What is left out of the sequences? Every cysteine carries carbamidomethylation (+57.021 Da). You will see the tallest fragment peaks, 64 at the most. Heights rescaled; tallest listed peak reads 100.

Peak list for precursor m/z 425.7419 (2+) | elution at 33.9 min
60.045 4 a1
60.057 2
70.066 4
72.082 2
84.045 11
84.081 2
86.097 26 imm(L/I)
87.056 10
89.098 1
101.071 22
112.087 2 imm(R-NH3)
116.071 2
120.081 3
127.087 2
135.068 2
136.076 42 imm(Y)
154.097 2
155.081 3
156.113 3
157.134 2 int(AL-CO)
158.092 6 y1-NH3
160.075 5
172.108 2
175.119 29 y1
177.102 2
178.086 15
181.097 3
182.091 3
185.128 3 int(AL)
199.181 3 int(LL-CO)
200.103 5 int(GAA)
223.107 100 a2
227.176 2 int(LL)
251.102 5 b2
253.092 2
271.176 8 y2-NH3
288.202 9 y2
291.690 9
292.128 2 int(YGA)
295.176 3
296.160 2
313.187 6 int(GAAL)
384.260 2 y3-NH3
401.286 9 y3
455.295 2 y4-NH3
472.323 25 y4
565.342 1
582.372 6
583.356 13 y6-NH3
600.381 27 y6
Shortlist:
1) SYGAALLR, 0.99
PTMs: none
Elemental formula: C38H63N11O11
Theoretical neutral mass: 849.4709 Da
Mass error: -1.9 ppm
Matched intensity: 73%
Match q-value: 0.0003
Source protein: Armadillo repeat-containing protein 5 (ARMC5, Q96C12)
Residues: 586-593
Protein's organism: Homo sapiens
Order not shown by the fragments: S1-Y2, G3-A4

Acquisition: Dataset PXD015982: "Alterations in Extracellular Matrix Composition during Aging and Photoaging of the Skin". The sample originates from Homo sapiens. Conditions of this sample: material: skin, inner arm (sun-protected). The digest was prepared with trypsin. Run on LTQ Orbitrap Velos.